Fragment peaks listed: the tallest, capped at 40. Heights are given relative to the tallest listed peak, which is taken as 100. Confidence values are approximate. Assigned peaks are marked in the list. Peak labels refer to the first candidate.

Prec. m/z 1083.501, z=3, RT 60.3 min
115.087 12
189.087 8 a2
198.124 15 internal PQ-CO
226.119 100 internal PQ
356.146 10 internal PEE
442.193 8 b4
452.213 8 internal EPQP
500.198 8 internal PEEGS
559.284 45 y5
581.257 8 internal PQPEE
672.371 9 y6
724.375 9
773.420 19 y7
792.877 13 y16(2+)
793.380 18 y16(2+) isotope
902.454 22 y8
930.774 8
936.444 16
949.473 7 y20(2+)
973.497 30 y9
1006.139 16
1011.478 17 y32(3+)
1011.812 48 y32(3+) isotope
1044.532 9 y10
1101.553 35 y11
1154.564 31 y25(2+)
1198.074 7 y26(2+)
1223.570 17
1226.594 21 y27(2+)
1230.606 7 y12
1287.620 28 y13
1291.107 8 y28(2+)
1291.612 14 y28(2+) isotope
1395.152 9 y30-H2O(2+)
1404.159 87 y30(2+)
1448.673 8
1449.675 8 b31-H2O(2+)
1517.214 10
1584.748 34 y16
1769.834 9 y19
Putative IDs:
  SEPQPEEGSPAGGQKGGAPAEGEGAAETLPEASR	firm
Modified residues: none
Monoisotopic mass: 3247.4865 Da
Intensity explained: 88%
Species: Homo sapiens
Observed mass: 3247.481 Da
Order not shown by the fragments: S1-E2, P3-Q4, P5-E6, P10-Q14, G16-A18, P19-E21, P30-R34

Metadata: In terms of species, the sample is from Homo sapiens. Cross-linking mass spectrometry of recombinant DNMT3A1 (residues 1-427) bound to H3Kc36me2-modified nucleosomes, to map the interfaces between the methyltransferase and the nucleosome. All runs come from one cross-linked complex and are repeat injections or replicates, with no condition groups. Experimental condition: material: recombinant DNMT3A1 (1-427) in complex with H3Kc36me2 nucleosomes; treatment: EDC/sulfo-NHS cross-linking; extract: gel bands above DNMT3A1 1-427, tryptic digest. Digested with trypsin. Instrument for these spectra: Orbitrap Fusion Lumos.